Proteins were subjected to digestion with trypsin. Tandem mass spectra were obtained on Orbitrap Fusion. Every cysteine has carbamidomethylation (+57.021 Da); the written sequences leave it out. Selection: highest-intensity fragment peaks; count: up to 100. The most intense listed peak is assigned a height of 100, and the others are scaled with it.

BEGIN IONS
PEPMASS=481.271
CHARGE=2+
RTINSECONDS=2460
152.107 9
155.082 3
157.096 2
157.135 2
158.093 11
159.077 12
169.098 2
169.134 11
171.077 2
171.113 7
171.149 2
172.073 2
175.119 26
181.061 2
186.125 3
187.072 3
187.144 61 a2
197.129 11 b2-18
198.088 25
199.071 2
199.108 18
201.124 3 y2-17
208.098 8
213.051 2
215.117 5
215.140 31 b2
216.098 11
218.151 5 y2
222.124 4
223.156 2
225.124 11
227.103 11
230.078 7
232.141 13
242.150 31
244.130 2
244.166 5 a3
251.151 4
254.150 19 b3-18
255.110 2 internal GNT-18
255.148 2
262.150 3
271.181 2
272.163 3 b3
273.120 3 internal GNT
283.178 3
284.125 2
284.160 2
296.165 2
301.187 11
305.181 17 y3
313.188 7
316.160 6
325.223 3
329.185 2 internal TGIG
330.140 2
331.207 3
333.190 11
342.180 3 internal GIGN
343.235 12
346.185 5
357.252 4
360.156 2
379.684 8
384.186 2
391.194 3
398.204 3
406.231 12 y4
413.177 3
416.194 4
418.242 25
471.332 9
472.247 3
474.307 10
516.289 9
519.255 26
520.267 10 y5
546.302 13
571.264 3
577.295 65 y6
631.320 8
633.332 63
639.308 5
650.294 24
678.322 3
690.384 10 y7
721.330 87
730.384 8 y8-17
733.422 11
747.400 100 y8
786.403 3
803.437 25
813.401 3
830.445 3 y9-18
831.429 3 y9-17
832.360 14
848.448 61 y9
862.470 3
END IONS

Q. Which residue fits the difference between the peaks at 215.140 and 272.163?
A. Subtraction gives 57.023, which matches the residue mass of glycine (G) (57.021).

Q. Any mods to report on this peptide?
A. The answer is no.

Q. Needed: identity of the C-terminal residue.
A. Lysine, K.

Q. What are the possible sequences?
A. ITGIGNTSAK (secure)

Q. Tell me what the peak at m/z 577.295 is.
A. m/z: 577.295 | Ion: y6 | Description: the last 6 residues (GNTSAK), charge 1+